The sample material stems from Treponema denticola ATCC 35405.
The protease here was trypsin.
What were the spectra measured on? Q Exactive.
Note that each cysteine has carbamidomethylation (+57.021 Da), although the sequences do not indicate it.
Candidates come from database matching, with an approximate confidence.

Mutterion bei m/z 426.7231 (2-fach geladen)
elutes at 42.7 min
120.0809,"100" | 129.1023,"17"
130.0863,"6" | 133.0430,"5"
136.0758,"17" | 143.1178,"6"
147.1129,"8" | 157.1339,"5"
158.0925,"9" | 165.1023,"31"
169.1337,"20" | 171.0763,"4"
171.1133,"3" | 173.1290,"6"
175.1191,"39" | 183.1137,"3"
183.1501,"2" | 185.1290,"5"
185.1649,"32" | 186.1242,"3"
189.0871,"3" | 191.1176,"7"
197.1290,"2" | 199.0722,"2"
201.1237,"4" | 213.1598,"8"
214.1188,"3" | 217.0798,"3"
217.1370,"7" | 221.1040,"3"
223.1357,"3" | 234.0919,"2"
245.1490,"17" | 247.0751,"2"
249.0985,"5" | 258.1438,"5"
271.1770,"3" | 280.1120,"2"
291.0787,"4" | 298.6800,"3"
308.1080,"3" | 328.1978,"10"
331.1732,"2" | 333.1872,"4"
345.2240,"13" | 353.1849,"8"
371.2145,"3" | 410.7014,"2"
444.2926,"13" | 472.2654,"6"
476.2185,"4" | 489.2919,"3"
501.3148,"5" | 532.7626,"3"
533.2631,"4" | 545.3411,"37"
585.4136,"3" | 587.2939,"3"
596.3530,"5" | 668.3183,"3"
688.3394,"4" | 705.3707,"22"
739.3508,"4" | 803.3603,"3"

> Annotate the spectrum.
y1 +R at 175.1191; y3 +GL at 345.2240; y4 +V at 444.2926; y5 +T at 545.3411; y6 +C at 705.3707; y6^2+ at 353.1849; b2 +FC at 308.1080; y1-NH3 at 158.0925; y2-NH3 at 271.1770; y3-NH3 at 328.1978; y6-NH3 at 688.3394; a2 at 280.1120; internal GL-CO at 143.1178; internal GL at 171.1133; internal TV-CO at 173.1290; internal TV-H2O at 183.1137; internal TV at 201.1237; internal TVG at 258.1438; imm F at 120.0809; imm C(cam) at 133.0430

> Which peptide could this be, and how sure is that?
{"FCTVGLR": "99%"}

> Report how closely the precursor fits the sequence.
The theoretical value, m/z 426.7235, yields a relative error of -0.8 ppm.

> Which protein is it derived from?
Lipoprotein, putative (TDE_0833, Q73PG6), residues 315 to 321.

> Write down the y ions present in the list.
y1, y3, y4, y5 and y6.

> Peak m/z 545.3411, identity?
You are looking at y5 at m/z 545.3411, which corresponds to the last 5 residues (TVGLR), charge 1+.